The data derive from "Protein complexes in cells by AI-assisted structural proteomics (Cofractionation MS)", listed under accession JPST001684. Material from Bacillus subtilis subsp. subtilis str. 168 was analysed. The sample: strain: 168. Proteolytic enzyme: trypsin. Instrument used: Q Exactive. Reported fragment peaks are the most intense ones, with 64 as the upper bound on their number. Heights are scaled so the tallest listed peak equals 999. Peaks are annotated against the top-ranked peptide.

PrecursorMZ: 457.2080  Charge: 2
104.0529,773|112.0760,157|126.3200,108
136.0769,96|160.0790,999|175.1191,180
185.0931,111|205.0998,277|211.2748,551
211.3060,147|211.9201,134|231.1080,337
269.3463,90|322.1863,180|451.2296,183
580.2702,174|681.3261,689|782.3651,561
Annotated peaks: 175.1191 is y1, 322.1863 is y2, 451.2296 is y3, 580.2702 is y4, 681.3261 is y5, 782.3651 is y6, 205.0998 is a2, 104.0529 is imm(M)
Ranked matches: {"MTTEEFR": 0.99}
Modified residues: none | Monoisotopic mass: 912.4011 Da | Share of listed intensity explained: 53% | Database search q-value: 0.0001 | Protein match: Lipoate-protein ligase LplJ (lplJ, O07608) | Protein's organism: Bacillus subtilis | Precursor neutral mass: 912.401 Da